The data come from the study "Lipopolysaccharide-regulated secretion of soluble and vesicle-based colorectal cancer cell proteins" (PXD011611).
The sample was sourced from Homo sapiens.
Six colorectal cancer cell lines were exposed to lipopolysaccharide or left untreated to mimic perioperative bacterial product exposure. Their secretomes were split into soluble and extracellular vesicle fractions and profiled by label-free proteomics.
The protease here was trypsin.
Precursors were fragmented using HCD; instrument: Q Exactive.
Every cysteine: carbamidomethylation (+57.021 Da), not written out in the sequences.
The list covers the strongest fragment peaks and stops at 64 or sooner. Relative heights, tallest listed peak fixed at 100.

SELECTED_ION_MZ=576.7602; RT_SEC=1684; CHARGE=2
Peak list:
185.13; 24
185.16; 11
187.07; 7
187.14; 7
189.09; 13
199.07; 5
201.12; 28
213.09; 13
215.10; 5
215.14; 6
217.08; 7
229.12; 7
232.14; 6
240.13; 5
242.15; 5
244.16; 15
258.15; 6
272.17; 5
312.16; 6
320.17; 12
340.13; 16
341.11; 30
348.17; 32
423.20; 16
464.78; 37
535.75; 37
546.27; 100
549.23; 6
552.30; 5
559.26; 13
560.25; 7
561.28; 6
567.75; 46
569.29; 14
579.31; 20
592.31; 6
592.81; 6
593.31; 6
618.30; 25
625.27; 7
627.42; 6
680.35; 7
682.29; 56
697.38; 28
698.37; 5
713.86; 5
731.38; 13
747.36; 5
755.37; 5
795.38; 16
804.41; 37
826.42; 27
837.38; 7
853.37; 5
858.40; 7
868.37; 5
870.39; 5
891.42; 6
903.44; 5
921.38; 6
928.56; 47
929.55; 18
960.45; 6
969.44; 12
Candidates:
#1 QGGDLGW(+15.99)M(+15.99)TR [low, 40%]
Peak assignments: 423.20 y3 +M(+15.99)TR | 625.27 y4 +W(+15.99) | 682.29 y5 +G | 795.38 y6 +L | 561.28 y4-CH4SO | 618.30 y5-CH4SO | 960.45 y9-CH4SO | 340.13 b4-H2O | 341.11 b4-NH3 | 567.75 p-H2O²⁺